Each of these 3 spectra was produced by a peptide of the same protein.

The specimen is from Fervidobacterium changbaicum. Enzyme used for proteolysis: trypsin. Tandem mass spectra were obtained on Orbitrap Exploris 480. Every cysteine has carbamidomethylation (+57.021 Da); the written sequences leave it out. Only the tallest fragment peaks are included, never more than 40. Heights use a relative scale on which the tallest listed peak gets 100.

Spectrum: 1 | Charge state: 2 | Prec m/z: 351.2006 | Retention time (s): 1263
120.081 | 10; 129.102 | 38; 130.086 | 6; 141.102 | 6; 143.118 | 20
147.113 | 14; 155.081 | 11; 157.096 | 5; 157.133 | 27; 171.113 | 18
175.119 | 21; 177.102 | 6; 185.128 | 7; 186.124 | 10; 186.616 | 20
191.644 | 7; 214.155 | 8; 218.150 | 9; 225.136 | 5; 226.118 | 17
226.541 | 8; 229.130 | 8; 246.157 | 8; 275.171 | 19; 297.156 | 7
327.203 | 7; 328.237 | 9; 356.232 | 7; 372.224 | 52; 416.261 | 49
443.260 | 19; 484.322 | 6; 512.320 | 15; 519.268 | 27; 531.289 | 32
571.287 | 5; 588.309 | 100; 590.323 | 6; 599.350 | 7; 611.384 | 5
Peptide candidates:
  LGDGIAR | firm, 99%
Marked peaks:
y1 175.119
y2 246.157
y4 416.261
y5 531.289
y6 588.309
b2 171.113
y2-NH3 229.130
y6-NH3 571.287
a2 143.118

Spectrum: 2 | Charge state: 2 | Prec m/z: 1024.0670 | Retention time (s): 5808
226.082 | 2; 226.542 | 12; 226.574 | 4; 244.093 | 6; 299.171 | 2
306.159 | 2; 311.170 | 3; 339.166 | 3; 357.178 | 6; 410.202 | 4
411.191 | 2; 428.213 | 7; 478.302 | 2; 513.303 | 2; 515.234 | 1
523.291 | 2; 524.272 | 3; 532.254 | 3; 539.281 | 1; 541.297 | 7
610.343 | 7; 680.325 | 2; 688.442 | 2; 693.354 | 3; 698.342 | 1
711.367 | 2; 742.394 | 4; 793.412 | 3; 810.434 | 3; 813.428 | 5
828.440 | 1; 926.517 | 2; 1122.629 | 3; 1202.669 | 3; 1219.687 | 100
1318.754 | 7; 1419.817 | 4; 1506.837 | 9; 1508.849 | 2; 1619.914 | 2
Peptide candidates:
  ENIALSTVPPVIAPLPEMR | firm, 99%
Marked peaks:
y2 306.159
y4 532.254
y6 742.394
y7 813.428
y8 926.517
y10 1122.629
y11 1219.687
y11 2+ 610.343
y12 1318.754
y13 1419.817
y14 1506.837
y15 1619.914
b2 244.093
b3 357.178
b4 428.213
b5 541.297
b8 828.440
y4-NH3 515.234
y11-NH3 1202.669
b2-H2O 226.082
b3-H2O 339.166
b4-H2O 410.202
b4-NH3 411.191
b5-H2O 523.291
b5-NH3 524.272
b7-H2O 711.367
b8-H2O 810.434
a5 513.303
int. NIA 299.171
int. PPVIA 478.302

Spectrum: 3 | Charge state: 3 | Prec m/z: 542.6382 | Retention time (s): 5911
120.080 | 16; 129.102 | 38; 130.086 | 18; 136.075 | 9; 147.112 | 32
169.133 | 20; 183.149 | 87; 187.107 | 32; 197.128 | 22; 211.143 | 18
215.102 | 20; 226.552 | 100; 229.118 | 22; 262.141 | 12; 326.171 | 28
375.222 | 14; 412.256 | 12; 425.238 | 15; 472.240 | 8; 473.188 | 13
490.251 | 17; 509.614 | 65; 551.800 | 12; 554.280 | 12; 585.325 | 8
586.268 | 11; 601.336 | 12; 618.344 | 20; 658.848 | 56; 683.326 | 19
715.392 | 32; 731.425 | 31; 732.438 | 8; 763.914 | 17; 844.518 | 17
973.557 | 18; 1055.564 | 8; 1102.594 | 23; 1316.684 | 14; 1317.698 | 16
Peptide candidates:
  VPIDVEEILKDLDK | firm, 99%
Marked peaks:
y1 147.112
y2 262.141
y3 375.222
y4 490.251
y5 618.344
y6 731.425
y7 844.518
y8 973.557
y9 1102.594
y9 2+ 551.800
y10 2+ 601.336
y11 1316.684
y11 2+ 658.848
y12 2+ 715.392
y13 2+ 763.914
y13 3+ 509.614
b2 197.128
b4 425.238
y1-H2O 129.102
y1-NH3 130.086
y4-H2O 472.240
a2 169.133
int. PI-CO 183.149
int. DV-CO 187.107
int. PI 211.143
int. DV 215.102
int. ID 229.118
int. PID 326.171
int. DVEE 473.188
int. PIDVE 554.280
int. PIDVEE 683.326
y11 iso1 1317.698

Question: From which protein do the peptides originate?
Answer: LuxR family transcriptional regulator (CBS1_07530, A0ABX5QSV3).

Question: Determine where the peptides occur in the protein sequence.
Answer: VPIDVEEILKDLDK (8-21), ENIALSTVPPVIAPLPEMR (255-273), LGDGIAR (414-420).

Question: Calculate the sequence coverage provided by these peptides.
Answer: 5% of the protein: 40 of 732 residues.